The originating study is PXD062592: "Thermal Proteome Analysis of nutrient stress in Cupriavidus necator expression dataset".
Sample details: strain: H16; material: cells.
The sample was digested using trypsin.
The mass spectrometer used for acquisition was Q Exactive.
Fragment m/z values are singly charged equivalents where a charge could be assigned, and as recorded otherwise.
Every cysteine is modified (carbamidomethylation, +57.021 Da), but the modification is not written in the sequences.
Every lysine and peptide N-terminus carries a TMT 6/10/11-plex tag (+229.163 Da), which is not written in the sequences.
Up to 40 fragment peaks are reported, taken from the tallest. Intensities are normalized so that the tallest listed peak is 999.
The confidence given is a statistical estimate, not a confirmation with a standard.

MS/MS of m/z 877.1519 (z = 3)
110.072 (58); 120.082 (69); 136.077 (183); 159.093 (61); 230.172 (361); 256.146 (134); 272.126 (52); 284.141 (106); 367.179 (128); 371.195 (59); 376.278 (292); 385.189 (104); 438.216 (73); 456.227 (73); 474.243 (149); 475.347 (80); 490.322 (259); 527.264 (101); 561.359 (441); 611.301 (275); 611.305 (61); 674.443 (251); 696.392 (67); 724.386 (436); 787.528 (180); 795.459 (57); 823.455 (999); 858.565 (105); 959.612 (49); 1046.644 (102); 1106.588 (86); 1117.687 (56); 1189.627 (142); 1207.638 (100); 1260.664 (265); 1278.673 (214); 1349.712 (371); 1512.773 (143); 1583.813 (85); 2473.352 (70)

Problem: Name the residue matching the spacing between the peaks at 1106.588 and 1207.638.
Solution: The separation is 101.050, consistent with threonine (T) at residue mass 101.048.

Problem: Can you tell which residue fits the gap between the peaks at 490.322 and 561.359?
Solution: Difference 71.037, in line with alanine (A) (residue mass 71.037).

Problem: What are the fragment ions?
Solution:
110.07 → Imm-H
136.08 → Imm-Y
159.09 → Imm-W
230.17 → tag ion
256.15 → internal PW-CO
284.14 → internal PW
367.18 → internal PWT-H2O
376.28 → y1
385.19 → internal PWT
456.23 → b2-H2O
474.24 → b2
490.32 → y2
527.26 → internal PWTAA
561.36 → y3
611.30 → b3
674.44 → y4
696.39 → a4
724.39 → b4
787.53 → y5
795.46 → a5
823.46 → b5
858.57 → y6
959.61 → y7
1046.64 → y8
1106.59 → b7
1117.69 → y9
1189.63 → b8-H2O
1207.64 → b8
1260.66 → b9-H2O
1278.67 → b9
1349.71 → b10
1512.77 → b11
1583.81 → b12

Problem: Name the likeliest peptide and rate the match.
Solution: EDHIVPWTAAYASTALLANK, 0.99

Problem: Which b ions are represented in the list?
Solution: b2, b3, b4, b5, b7, b8, b9, b10, b11 and b12.

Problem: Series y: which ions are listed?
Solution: y1, y2, y3, y4, y5, y6, y7, y8 and y9.

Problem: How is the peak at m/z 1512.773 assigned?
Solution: The signal at m/z 1512.773 corresponds to b11, namely the first 11 residues (EDHIVPWTAAY), charge 1+.

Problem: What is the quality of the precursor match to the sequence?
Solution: Referenced to the computed m/z of 877.1512, the error is +0.8 ppm.